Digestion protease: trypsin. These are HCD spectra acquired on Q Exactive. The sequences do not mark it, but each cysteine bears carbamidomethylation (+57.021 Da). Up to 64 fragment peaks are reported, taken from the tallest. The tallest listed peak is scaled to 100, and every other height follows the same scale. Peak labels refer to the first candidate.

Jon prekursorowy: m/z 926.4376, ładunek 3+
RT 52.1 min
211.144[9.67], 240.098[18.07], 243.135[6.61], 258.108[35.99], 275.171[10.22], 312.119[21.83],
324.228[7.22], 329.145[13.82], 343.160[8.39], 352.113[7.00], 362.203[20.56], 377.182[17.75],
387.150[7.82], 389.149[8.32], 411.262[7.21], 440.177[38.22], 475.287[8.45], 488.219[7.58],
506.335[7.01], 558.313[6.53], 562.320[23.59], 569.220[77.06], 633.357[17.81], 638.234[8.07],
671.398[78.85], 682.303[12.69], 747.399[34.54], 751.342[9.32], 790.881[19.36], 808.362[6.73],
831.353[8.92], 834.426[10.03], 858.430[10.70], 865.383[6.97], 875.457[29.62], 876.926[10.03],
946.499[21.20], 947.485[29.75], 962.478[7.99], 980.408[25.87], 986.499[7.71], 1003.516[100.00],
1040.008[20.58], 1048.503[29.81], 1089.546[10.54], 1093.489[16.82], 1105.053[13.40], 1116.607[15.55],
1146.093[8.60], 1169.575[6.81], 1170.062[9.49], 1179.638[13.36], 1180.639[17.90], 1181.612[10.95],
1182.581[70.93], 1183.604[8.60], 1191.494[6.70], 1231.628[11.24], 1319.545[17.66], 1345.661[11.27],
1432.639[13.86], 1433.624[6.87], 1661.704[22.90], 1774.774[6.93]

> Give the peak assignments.
240.098 (internal-EQ-H2O), 243.135 (internal-EL), 258.108 (internal-EQ), 275.171 (y3), 312.119 (b3), 329.145 (internal-AEQ), 343.160 (internal-LND), 362.203 (y4), 387.150 (internal-EQE), 440.177 (b4), 475.287 (y5), 562.320 (y6), 569.220 (b5), 633.357 (y7), 682.303 (b6), 747.399 (y8), 831.353 (b15^2+), 858.430 (y17^2+), 875.457 (y9), 946.499 (y10), 962.478 (y19^2+), 1003.516 (y11), 1048.503 (y21^2+), 1105.053 (y22^2+), 1116.607 (y12), 1169.575 (y23^2+), 1191.494 (b11), 1231.628 (y13), 1319.545 (b12), 1345.661 (y14), 1432.639 (b13), 1661.704 (b15), 1774.774 (b16)

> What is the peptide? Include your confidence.
[Gln->pyro-Glu]-QAEQELGDAHEQLNDLGAQNASLSGAK
Assignment confidence: high

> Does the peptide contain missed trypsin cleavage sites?
No site was missed.

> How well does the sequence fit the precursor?
Calc. m/z 926.4373, error +0.4 ppm.

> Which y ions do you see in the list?
y3, y4, y5, y6, y7, y8, y9, y10, y11, y12, y13, y14, y17, y19, y21, y22 and y23.

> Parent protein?
Myosin heavy chain, muscle (PSYICH_LOCUS1747, A0A9P0CBR1), residues 1698 to 1724.